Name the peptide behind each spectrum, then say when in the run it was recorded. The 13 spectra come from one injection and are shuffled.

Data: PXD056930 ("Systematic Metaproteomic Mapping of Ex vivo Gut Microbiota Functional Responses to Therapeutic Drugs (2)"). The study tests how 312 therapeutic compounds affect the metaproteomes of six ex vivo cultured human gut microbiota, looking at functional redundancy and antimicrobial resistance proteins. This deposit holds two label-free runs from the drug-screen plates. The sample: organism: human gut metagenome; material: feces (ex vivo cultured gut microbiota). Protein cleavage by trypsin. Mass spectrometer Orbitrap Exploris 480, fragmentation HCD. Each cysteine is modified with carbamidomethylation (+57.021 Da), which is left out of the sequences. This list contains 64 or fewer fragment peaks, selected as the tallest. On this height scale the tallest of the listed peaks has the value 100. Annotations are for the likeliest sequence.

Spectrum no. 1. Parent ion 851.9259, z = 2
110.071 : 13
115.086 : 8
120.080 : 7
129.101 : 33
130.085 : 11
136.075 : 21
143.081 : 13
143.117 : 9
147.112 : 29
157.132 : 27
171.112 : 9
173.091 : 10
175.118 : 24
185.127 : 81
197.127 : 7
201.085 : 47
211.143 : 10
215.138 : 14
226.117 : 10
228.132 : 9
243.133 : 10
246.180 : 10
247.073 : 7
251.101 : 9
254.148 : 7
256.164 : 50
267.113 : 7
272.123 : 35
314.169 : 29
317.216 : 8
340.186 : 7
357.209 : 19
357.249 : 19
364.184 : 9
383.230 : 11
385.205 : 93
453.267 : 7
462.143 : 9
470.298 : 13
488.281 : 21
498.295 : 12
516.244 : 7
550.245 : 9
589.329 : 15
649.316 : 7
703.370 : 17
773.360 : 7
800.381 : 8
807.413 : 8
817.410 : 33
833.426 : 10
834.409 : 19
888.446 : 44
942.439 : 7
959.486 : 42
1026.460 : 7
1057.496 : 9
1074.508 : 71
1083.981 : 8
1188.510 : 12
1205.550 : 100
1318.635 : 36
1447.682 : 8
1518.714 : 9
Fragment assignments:
| m/z | ion |
|---|---|
| 147.112 | y1+ +K |
| 246.180 | y2+ +V |
| 317.216 | y3+ +A |
| 488.281 | y5+ +GN |
| 589.329 | y6+ +T |
| 703.370 | y7+ +N |
| 817.410 | y8+ +N |
| 888.446 | y9+ +A |
| 959.486 | y10+ +A |
| 1074.508 | y11+ +D |
| 1205.550 | y12+ +M |
| 1318.635 | y13+ +I |
| 1447.682 | y14+ +E |
| 1518.714 | y15+ +A |
| 185.127 | b2+ +LA |
| 256.164 | b3+ +A |
| 385.205 | b4+ +E |
| 498.295 | b5+ +I |
| 129.101 | y1-H2O+ |
| 130.085 | y1-NH3+ |
| 800.381 | y8-NH3+ |
| 157.132 | a2+ |
| 357.209 | a4+ |
| 470.298 | a5+ |
| 115.086 | int AA-CO |
| 143.081 | int AA |
| 143.117 | int AV-CO |
| 171.112 | int AV |
| 173.091 | int AE-CO |
| 201.085 | int AE |
| 215.138 | int EI-CO |
| 243.133 | int EI |
| 247.073 | int MD |
| 272.123 | int AAE |
| 314.169 | int AEI |
Top candidate: LAAEIMDAANNTGNAVK
Posterior probability: 99%
tR = 30.1 min

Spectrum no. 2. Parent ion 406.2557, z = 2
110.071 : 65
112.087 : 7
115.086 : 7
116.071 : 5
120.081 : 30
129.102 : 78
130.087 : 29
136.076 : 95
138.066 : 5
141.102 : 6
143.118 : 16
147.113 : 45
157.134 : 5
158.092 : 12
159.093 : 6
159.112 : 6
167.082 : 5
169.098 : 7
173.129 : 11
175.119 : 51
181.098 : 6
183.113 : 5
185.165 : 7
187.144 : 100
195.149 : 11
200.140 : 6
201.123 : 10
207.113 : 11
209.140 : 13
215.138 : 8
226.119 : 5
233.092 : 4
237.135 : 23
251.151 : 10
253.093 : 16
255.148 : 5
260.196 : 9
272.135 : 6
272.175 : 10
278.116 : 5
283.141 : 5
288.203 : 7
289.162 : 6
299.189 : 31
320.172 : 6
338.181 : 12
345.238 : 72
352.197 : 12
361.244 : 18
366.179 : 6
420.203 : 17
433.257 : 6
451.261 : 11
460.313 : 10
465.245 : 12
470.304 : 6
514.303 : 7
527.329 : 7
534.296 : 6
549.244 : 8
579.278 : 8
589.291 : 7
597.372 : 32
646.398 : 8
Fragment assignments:
| m/z | ion |
|---|---|
| 147.113 | y1+ +K |
| 260.196 | y2+ +L |
| 361.244 | y3+ +T |
| 460.313 | y4+ +V |
| 597.372 | y5+ +H |
| 299.189 | y5++ |
| 215.138 | b2+ +TI |
| 352.197 | b3+ +H |
| 451.261 | b4+ +V |
| 129.102 | y1-H2O+ |
| 130.087 | y1-NH3+ |
| 433.257 | b4-H2O+ |
| 187.144 | a2+ |
| 320.172 | int HVT-H2O |
| 338.181 | int HVT |
| 110.071 | imm H |
Top candidate: TIHVTLK
Posterior probability: 95%
tR = 18.1 min

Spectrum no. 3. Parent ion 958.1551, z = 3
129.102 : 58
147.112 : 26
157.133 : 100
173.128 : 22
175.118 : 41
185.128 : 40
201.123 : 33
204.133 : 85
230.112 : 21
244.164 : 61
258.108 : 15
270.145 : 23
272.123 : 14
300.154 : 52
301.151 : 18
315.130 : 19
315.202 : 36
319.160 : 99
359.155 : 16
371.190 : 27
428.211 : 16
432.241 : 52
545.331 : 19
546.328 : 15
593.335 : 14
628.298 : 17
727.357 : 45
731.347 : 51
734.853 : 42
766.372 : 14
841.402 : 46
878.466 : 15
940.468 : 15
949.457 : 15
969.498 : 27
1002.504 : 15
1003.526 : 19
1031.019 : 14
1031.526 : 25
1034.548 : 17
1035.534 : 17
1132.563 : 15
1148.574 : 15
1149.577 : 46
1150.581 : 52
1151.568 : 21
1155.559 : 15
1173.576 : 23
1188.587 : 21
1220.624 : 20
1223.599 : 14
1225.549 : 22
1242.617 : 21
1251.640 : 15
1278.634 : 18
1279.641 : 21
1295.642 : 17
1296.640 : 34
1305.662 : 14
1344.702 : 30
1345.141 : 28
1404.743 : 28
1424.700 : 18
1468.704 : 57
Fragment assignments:
| m/z | ion |
|---|---|
| 147.112 | y1+ +K |
| 244.164 | y2+ +P |
| 315.202 | y3+ +A |
| 727.357 | y7+ |
| 841.402 | y8+ +N |
| 969.498 | y9+ +K |
| 1155.559 | y10+ +W |
| 1242.617 | y11+ +S |
| 1468.704 | y13+ +PE |
| 734.853 | y13++ |
| 1031.019 | y18++ |
| 1173.576 | y21++ +DAV |
| 1251.640 | y23++ +GV |
| 185.128 | b2+ +AI |
| 300.154 | b3+ +D |
| 371.190 | b4+ +A |
| 428.211 | b5+ +G |
| 949.457 | b10+ |
| 1305.662 | b13+ +KVE |
| 1404.743 | b14+ +V |
| 1279.641 | b24++ |
| 129.102 | y1-H2O+ |
| 1278.634 | y24-NH3++ |
| 157.133 | a2+ |
| 258.108 | int ADA |
| 272.123 | int GVD |
| 1031.526 | y18++ isotope |
Top candidate: AIDAGVDAVHKVEVPESWKNPEADAPK
Posterior probability: 99%
tR = 32.4 min

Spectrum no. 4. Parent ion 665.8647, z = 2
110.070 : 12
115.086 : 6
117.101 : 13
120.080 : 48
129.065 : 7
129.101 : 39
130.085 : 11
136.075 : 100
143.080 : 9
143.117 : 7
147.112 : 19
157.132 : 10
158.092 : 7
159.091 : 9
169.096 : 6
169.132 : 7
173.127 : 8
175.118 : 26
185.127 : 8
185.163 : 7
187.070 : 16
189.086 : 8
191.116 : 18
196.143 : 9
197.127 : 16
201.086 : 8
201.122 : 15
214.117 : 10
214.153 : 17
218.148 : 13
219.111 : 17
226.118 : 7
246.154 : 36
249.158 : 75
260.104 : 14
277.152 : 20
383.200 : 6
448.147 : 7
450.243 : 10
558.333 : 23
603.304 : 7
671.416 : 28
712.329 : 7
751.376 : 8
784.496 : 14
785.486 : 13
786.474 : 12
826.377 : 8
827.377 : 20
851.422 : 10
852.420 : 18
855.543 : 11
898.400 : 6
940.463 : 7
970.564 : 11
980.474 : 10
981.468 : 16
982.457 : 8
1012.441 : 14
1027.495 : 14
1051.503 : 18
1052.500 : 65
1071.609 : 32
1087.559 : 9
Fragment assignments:
| m/z | ion |
|---|---|
| 175.118 | y1+ +R |
| 558.333 | y5+ |
| 671.416 | y6+ +L |
| 784.496 | y7+ +I |
| 855.543 | y8+ +A |
| 970.564 | y9+ +D |
| 1071.609 | y10+ +T |
| 260.104 | b2+ +VC |
| 158.092 | y1-NH3+ |
Top candidate: VCTDAILGVINR
Posterior probability: 99%
tR = 39.8 min

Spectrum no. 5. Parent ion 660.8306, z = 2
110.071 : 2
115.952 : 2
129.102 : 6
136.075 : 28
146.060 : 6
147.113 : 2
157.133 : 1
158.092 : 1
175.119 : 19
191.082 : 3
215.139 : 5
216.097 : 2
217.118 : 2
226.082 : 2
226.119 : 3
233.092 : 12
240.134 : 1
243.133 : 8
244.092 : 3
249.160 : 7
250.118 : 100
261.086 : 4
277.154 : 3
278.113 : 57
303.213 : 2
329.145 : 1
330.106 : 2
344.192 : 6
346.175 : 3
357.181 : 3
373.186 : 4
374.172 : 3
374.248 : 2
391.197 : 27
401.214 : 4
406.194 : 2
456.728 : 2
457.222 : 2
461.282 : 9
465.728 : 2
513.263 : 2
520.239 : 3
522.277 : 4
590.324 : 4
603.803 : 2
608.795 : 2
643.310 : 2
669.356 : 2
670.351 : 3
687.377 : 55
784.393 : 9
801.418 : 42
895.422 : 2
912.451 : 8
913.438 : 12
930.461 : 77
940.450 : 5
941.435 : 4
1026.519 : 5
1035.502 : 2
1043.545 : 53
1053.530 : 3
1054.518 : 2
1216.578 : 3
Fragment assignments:
| m/z | ion |
|---|---|
| 175.119 | y1+ +R |
| 303.213 | y2+ +K |
| 374.248 | y3+ +A |
| 461.282 | y4+ +S |
| 590.324 | y5+ +E |
| 687.377 | y6+ +P |
| 344.192 | y6++ |
| 801.418 | y7+ +N |
| 401.214 | y7++ |
| 930.461 | y8+ +E |
| 1043.545 | y9+ +I |
| 522.277 | y9++ |
| 603.803 | y10++ +Y |
| 278.113 | b2+ +NY |
| 391.197 | b3+ +I |
| 520.239 | b4+ +E |
| 158.092 | y1-NH3+ |
| 670.351 | y6-NH3+ |
| 784.393 | y7-NH3+ |
| 912.451 | y8-H2O+ |
| 913.438 | y8-NH3+ |
| 456.728 | y8-H2O++ |
| 457.222 | y8-NH3++ |
| 1026.519 | y9-NH3+ |
| 261.086 | b2-NH3+ |
| 373.186 | b3-H2O+ |
| 374.172 | b3-NH3+ |
| 250.118 | a2+ |
| 215.139 | int IE-CO |
| 216.097 | int EN-CO |
| 226.082 | int EN-H2O |
| 243.133 | int IE |
| 244.092 | int EN |
| 249.160 | int YI-CO |
| 277.154 | int YI |
| 406.194 | int YIE |
| 513.263 | int PESAK |
| 136.075 | imm Y |
Top candidate: NYIENPESAKR
Posterior probability: 99%
tR = 16.0 min

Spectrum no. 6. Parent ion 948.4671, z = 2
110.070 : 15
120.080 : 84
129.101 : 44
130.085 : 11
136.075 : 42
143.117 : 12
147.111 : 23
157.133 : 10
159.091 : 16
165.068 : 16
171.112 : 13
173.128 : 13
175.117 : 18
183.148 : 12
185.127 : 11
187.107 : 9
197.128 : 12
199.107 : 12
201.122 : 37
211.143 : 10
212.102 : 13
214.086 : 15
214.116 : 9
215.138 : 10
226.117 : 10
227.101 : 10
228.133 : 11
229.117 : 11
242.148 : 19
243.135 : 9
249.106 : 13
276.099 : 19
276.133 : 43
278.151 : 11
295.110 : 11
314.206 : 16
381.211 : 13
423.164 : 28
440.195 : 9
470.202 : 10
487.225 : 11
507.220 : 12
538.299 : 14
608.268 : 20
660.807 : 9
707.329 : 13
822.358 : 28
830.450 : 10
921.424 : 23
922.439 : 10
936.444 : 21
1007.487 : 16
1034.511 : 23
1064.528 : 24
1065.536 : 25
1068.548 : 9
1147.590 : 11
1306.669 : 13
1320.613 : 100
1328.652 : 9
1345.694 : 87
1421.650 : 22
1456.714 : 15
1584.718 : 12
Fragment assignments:
| m/z | ion |
|---|---|
| 147.111 | y1+ +K |
| 278.151 | y2+ +M |
| 507.220 | y4+ +ND |
| 608.268 | y5+ +T |
| 707.329 | y6+ +V |
| 822.358 | y7+ +D |
| 921.424 | y8+ +V |
| 1034.511 | y9+ +L |
| 1147.590 | y10+ +L |
| 1345.694 | y12+ +PT |
| 276.133 | b3+ +GAF |
| 423.164 | b4+ +M[+15.9949] |
| 129.101 | y1-H2O+ |
| 130.085 | y1-NH3+ |
| 1328.652 | y12-NH3+ |
| 1456.714 | y13-NH3+ |
| 487.225 | b5-CH4SO+ |
| 120.080 | imm F |
Top candidate: GAFM[+15.9949]QPTLLVDVTNDMK
Posterior probability: 99%
tR = 49.4 min

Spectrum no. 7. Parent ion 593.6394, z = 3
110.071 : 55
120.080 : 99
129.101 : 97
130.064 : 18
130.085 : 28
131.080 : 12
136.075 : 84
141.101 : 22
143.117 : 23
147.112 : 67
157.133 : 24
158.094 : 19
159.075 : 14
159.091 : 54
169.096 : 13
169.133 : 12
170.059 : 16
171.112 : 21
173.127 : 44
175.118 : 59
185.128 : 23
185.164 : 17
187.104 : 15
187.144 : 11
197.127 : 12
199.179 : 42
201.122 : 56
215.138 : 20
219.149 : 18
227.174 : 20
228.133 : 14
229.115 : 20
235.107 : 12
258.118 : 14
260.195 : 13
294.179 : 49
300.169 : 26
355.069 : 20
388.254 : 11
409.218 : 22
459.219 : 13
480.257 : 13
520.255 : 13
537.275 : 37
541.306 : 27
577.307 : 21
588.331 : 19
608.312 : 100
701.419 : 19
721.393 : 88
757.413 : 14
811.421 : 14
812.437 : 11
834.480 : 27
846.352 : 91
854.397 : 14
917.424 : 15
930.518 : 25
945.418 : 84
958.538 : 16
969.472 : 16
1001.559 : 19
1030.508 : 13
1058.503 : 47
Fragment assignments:
| m/z | ion |
|---|---|
| 175.118 | y1+ +R |
| 409.218 | y3+ +AY |
| 537.275 | y4+ +Q |
| 608.312 | y5+ +A |
| 721.393 | y6+ +L |
| 834.480 | y7+ +I |
| 159.075 | b2+ +AS |
| 846.352 | b8+ |
| 945.418 | b9+ +V |
| 1058.503 | b10+ +I |
| 158.094 | y1-NH3+ |
| 131.080 | a2+ |
| 917.424 | a9+ |
| 1030.508 | a10+ |
| 136.075 | imm Y |
Top candidate: ASADRESEVILAQAYR
Posterior probability: 99%
tR = 31.0 min

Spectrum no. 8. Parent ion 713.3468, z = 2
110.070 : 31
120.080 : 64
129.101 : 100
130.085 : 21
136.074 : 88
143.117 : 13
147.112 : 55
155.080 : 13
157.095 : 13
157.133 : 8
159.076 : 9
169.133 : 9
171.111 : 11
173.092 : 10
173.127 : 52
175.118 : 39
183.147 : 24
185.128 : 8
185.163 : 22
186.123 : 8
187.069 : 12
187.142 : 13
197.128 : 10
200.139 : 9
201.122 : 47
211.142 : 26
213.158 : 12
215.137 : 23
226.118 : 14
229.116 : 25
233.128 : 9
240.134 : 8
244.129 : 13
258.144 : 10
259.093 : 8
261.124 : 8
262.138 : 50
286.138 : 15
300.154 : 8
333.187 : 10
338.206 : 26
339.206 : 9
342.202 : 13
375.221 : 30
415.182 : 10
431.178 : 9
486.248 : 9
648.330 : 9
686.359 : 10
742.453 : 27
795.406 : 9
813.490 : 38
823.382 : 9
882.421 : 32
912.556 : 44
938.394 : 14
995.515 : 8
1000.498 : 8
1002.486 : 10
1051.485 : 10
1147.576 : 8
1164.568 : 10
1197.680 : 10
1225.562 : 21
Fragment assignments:
| m/z | ion |
|---|---|
| 175.118 | y1+ +R |
| 333.187 | y3+ +TG |
| 648.330 | y6+ +VTD |
| 795.406 | y7+ +F |
| 882.421 | y8+ +S |
| 995.515 | y9+ +I |
| 1225.562 | y11+ +DD |
| 201.122 | b2+ +TV |
| 431.178 | b4+ +DD |
| 173.127 | a2+ |
| 120.080 | imm F |
Top candidate: TVDDISFVTDTGR
Posterior probability: 99%
tR = 33.2 min

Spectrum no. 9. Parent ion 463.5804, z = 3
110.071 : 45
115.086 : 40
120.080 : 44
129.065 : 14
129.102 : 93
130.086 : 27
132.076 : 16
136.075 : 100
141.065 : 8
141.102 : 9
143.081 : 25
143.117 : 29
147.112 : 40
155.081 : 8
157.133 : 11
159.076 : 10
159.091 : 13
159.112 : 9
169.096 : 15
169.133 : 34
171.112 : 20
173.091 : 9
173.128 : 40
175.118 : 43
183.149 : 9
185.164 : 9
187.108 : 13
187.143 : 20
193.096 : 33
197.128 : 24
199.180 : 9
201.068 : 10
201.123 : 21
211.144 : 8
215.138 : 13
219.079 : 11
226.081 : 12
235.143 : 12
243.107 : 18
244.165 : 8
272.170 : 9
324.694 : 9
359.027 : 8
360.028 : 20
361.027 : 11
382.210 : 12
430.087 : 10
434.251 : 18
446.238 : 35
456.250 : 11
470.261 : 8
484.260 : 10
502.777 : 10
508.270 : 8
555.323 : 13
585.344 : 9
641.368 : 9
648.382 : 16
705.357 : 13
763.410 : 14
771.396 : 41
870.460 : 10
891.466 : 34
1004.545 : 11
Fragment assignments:
| m/z | ion |
|---|---|
| 175.118 | y1+ +R |
| 434.251 | y3+ +MK |
| 648.382 | y5+ +TL |
| 324.694 | y5++ |
| 763.410 | y6+ +D |
| 382.210 | y6++ |
| 891.466 | y8+ +GA |
| 446.238 | y8++ |
| 1004.545 | y9+ +L |
| 502.777 | y9++ |
| 143.081 | b2+ +AA |
| 115.086 | a2+ |
Top candidate: AANQLGADTLMKR
Posterior probability: 99%
tR = 23.3 min

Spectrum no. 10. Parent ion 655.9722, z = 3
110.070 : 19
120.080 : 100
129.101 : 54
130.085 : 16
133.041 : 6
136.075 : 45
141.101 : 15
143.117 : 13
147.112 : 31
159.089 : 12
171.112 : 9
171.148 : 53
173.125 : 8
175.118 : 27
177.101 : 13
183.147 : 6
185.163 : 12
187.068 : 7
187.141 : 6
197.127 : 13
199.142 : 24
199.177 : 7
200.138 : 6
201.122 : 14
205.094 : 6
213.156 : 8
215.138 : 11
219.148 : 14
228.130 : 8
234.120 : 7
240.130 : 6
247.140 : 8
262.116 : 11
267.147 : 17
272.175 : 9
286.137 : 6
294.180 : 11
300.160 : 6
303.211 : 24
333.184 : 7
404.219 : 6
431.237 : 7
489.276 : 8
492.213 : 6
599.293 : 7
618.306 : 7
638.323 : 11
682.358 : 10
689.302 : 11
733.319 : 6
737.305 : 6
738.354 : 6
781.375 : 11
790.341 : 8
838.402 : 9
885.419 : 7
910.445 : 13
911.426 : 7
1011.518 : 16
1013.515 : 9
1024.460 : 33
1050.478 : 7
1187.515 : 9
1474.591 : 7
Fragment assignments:
| m/z | ion |
|---|---|
| 175.118 | y1+ +R |
| 303.211 | y2+ +K |
| 489.276 | y4+ +AD |
| 618.306 | y5+ +E |
| 781.375 | y6+ +Y |
| 1024.460 | y8+ +NE |
| 1187.515 | y9+ +Y |
| 737.305 | y12++ +DGN |
| 199.142 | b2+ +VV |
| 171.148 | a2+ |
| 120.080 | imm F |
| 136.075 | imm Y |
Top candidate: VVFFDGNYNEYEADKR
Posterior probability: 99%
tR = 34.4 min

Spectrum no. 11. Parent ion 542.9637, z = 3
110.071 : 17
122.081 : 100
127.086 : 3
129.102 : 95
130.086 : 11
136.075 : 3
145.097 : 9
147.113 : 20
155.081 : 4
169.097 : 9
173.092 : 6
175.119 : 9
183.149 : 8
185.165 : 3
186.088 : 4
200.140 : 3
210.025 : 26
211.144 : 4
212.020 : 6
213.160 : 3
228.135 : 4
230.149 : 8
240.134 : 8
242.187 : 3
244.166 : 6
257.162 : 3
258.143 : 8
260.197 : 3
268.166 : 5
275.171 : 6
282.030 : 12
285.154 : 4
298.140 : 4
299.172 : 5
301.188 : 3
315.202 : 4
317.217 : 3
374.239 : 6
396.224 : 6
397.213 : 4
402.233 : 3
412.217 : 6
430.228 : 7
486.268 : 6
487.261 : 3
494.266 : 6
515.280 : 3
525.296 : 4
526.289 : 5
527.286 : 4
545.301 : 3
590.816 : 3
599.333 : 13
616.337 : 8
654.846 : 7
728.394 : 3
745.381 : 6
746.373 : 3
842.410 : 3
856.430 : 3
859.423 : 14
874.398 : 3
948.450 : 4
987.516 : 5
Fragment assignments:
| m/z | ion |
|---|---|
| 147.113 | y1+ +K |
| 260.197 | y2+ +L |
| 317.217 | y3+ +G |
| 545.301 | y5+ +NN |
| 616.337 | y6+ +A |
| 745.381 | y7+ +E |
| 859.423 | y8+ +N |
| 987.516 | y9+ +K |
| 494.266 | y9++ |
| 599.333 | y11++ +PI |
| 173.092 | b2+ +AT |
| 301.188 | b3+ +K |
| 430.228 | b4+ +E |
| 527.286 | b5+ +P |
| 129.102 | y1-H2O+ |
| 130.086 | y1-NH3+ |
| 242.187 | y2-H2O+ |
| 842.410 | y8-NH3+ |
| 590.816 | y11-NH3++ |
| 654.846 | y12-H2O++ |
| 155.081 | b2-H2O+ |
| 412.217 | b4-H2O+ |
| 145.097 | a2+ |
| 402.233 | a4+ |
| 285.154 | int NGL |
Top candidate: ATKEPIKNEANNGLK
Posterior probability: 99%
tR = 9.9 min

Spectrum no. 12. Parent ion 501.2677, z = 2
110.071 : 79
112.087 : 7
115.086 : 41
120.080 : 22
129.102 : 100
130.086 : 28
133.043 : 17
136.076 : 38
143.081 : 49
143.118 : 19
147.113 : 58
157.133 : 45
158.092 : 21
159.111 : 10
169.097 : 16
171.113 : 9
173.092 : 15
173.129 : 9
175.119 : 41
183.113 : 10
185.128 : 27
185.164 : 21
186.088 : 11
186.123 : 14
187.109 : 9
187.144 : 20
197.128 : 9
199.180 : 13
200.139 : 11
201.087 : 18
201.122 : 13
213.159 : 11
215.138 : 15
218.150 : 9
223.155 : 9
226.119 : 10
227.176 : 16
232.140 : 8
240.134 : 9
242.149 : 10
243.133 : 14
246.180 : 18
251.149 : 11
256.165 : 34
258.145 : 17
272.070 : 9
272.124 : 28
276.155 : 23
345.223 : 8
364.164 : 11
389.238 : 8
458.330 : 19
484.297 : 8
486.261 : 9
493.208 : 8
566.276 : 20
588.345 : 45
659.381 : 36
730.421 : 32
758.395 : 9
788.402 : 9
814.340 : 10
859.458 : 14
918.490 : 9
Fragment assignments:
| m/z | ion |
|---|---|
| 175.119 | y1+ +R |
| 232.140 | y2+ +G |
| 345.223 | y3+ +L |
| 588.345 | y6+ +GSV |
| 659.381 | y7+ +A |
| 730.421 | y8+ +A |
| 859.458 | y9+ +E |
| 143.081 | b2+ +AA |
| 272.124 | b3+ +E |
| 158.092 | y1-NH3+ |
| 115.086 | a2+ |
| 112.087 | imm R-NH3 |
Top candidate: AAEAAGSVLGR
Posterior probability: 90%
tR = 17.0 min

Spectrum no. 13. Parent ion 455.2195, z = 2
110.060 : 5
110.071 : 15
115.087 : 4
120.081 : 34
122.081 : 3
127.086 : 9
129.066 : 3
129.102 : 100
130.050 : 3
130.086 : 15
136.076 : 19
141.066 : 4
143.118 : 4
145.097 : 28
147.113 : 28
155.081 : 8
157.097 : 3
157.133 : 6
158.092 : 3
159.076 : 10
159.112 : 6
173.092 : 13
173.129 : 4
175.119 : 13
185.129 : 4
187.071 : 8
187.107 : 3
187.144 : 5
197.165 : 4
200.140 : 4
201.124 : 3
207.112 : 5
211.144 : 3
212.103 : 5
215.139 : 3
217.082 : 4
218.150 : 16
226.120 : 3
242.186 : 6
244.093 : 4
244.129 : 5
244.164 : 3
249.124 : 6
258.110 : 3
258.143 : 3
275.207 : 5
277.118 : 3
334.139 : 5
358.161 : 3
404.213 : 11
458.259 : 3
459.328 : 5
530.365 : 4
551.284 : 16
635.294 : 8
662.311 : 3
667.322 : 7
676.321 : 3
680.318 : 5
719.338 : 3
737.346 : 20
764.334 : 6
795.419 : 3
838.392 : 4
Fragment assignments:
| m/z | ion |
|---|---|
| 147.113 | y1+ +K |
| 218.150 | y2+ +A |
| 404.213 | y4+ +GE |
| 551.284 | y5+ +F |
| 680.318 | y6+ +E |
| 737.346 | y7+ +G |
| 838.392 | y8+ +T |
| 173.092 | b2+ +AT |
| 129.102 | y1-H2O+ |
| 130.086 | y1-NH3+ |
| 200.140 | y2-H2O+ |
| 201.124 | y2-NH3+ |
| 662.311 | y6-H2O+ |
| 719.338 | y7-H2O+ |
| 155.081 | b2-H2O+ |
| 212.103 | b3-H2O+ |
| 145.097 | a2+ |
| 258.110 | int GEA |
| 334.139 | int GEF |
| 120.081 | imm F |
Top candidate: ATGEFGEAK
Posterior probability: 99%
tR = 11.2 min